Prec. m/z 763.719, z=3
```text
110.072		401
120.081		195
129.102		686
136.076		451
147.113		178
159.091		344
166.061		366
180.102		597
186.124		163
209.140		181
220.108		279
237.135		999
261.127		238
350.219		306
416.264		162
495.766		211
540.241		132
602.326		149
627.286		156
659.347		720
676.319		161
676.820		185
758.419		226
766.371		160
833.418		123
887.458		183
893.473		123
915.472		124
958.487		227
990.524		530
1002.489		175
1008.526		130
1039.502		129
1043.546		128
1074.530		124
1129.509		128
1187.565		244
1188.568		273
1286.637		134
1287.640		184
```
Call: LM[Oxidation]LSDSHISAIDPGTFNDLVK (high)
Calculated monoisotopic mass: 2288.1358 Da
Share of listed intensity explained: 24%
Bonds covered: 4 of 20
Source protein: Platelet glycoprotein V (Gp5, Q9QZU3)
Measured neutral mass: 2288.135 Da
Residues whose order the peaks leave open: L1-M2, L3-D12, G14-V20
Fragment matches:
imm. H	110.072
imm. F	120.081
y1-H2O	129.102
y1	147.113
b2	261.127
y9^2+	495.766
y8	893.473
y9	990.524

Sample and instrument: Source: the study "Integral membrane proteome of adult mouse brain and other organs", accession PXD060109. Taxonomy: Mus musculus. Sample conditions: genotype: wild type; material: heart; extract: integral membrane fraction (carbonate-extracted); time: adult. The sample was digested using trypsin.